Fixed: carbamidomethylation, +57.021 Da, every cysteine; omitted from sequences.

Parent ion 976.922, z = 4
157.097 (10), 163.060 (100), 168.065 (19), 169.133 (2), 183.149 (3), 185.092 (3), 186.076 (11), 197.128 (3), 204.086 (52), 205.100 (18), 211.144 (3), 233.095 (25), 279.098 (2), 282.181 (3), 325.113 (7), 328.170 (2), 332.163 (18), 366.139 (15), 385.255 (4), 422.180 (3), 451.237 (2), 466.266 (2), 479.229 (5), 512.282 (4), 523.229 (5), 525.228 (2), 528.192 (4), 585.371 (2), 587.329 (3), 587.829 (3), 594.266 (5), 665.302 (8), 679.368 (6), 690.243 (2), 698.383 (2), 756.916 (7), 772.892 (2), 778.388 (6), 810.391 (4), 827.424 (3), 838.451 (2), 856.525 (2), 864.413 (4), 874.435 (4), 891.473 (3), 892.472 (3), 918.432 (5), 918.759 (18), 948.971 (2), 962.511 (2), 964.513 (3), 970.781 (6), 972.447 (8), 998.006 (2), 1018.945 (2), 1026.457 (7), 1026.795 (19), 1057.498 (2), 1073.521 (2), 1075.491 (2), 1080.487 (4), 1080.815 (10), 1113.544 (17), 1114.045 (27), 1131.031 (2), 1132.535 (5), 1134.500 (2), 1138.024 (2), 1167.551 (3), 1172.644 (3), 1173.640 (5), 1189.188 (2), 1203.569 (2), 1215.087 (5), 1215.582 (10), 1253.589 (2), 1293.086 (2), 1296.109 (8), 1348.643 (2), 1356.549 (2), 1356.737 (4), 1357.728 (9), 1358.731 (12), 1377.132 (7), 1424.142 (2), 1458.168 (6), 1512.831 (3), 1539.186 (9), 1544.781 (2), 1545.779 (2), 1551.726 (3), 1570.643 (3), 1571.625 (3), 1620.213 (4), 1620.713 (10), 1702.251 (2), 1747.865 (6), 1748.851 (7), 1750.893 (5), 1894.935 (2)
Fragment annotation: 512.282 [y4], 698.383 [y6 +SV], 827.424 [y7 +E], 1348.643 [y11], 1544.781 [y13 +PV], 772.892 [y13++], 233.095 [b2 +TM], 332.163 [b3 +V], 479.229 [b4 +F], 810.391 [y7-NH3], 205.100 [a2], 451.237 [a4], 168.065 [HexNAc-2H2O oxonium], 186.076 [HexNAc-H2O oxonium], 204.086 [HexNAc oxonium], 366.139 [HexHexNAc oxonium], 528.192 [Hex2HexNAc oxonium], 864.413 [Y3+++], 918.432 [Y4+++], 972.447 [Y5+++], 1113.544 [Y1++], 1215.087 [Y2++], 1296.109 [Y3++], 1377.132 [Y4++], 1458.168 [Y5++], 328.170 [int. PVM], 1114.045 [Y1++ isotope], 1215.582 [Y2++ isotope], 1545.779 [y13 isotope]
Peptide call: TMVFPVMYLNESVHIDK carrying about 1882 Da of N-glycan of unsettled composition (0.90)

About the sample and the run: Digestion of the proteins employed trypsin. For these spectra the fragmentation method was HCD.